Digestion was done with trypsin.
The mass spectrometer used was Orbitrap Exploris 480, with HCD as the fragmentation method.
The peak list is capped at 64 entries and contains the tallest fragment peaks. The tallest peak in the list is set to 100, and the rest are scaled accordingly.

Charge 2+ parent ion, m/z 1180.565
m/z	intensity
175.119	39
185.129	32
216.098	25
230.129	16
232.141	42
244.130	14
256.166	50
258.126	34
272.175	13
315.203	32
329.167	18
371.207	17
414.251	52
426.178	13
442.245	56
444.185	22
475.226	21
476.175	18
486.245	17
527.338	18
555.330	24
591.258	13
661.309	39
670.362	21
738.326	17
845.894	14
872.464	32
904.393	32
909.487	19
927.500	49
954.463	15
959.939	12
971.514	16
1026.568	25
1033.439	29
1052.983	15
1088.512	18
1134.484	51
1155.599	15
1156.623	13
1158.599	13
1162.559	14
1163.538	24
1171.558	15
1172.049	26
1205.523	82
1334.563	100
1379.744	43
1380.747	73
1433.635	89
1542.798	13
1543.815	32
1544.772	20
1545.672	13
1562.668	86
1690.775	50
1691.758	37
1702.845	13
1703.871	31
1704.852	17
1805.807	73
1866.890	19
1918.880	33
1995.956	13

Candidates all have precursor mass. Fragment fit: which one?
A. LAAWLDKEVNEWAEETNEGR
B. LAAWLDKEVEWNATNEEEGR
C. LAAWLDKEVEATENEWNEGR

C = LAAWLDKEVEATENEWNEGR. The number of matched b and y ions is 20 for A, 21 for B and 26 for C.

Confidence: almost certain, 99%
Fragment ions: y1 (175.119) | b2 (185.129) | AW-CO internal (230.129) | y2 (232.141) | DK internal (244.130) | b3 (256.166) | AW internal (258.126) | AWL internal (371.207) | a4 (414.251) | b4 (442.245) | y4 (475.226) | a5 (527.338) | b5 (555.330) | y5 (661.309) | b6 (670.362) | y14++ (845.894) | y7 (904.393) | b8-H2O (909.487) | b8 (927.500) | y16++ (959.939) | b9 (1026.568) | y8 (1033.439) | y17++ (1052.983) | y18++ (1088.512) | y9 (1134.484) | b10 (1155.599) | prec-H2O++ (1171.558) | prec-NH3++ (1172.049) | y10 (1205.523) | y11 (1334.563) | y12 (1433.635) | y13-NH3 (1545.672) | y13 (1562.668) | y14 (1690.775) | y15 (1805.807) | y16 (1918.880)